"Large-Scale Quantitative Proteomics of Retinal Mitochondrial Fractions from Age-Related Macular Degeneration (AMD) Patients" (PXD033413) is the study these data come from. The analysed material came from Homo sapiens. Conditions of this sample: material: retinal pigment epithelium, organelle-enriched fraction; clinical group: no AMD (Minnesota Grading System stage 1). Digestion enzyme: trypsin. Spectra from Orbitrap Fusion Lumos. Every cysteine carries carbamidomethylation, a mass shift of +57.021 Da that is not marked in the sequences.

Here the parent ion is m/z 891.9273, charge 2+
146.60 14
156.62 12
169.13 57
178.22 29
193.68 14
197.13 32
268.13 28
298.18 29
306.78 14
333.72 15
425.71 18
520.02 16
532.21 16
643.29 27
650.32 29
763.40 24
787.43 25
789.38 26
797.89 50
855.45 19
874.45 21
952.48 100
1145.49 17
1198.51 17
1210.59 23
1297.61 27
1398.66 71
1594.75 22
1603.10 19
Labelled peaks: 952.48 y8 | 1210.59 y10 | 1297.61 y11 | 1398.66 y12 | 1594.75 y14 | 797.89 y14 2+ | 789.38 y14-NH3 2+ | 268.13 b3-H2O | 169.13 PV-CO internal | 197.13 PV internal | 298.18 TPV internal | 643.29 PVTSEE internal
Possible identities:
1. STPVTSEEPHTNIQDK, probability 90%
Modified residues: none | Calculated mass: 1781.8432 Da | Precursor mass error: -1.8 ppm | Explained intensity: 61% | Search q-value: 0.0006 | Protein match: Cyclic nucleotide-gated channel beta-3 (CNGB3, Q9NQW8) | Observed mass: 1781.840 Da | Residues the ladder does not order: S1-T2, P3-V4, P9-K16